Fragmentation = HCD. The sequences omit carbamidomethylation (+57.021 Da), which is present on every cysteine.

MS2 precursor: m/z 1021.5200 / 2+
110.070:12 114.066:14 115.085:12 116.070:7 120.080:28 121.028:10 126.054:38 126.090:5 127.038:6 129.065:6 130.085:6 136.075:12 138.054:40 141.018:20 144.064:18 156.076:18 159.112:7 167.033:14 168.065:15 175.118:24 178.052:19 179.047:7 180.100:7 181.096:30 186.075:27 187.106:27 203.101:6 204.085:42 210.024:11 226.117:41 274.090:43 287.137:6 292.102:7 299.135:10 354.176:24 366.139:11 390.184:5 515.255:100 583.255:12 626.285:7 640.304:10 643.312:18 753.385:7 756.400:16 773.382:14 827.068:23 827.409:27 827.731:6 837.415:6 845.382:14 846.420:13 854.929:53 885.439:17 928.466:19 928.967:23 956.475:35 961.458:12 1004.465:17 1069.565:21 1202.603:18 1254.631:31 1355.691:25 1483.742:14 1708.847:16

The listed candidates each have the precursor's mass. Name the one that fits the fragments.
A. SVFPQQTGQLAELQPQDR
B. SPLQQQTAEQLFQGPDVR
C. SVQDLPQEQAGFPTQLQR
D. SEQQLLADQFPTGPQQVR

Answer: A

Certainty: 99%
Peak identities: 120.080: Imm-F, 159.112: a2, 175.118: y1, 187.106: b2, 226.117: int PQ, 354.176: int PQQ, 515.255: y4, 626.285: y5-17, 640.304: int PQQTGQ, 643.312: y5, 756.400: y6, 827.409: b8-18, 846.420: y15-17(2+), 854.929: y15(2+), 885.439: y7, 928.466: y16(2+), 928.967: y16(2+) iso1, 956.475: y8, 1069.565: y9, 1254.631: y11, 1355.691: y12, 1483.742: y13, 1708.847: y15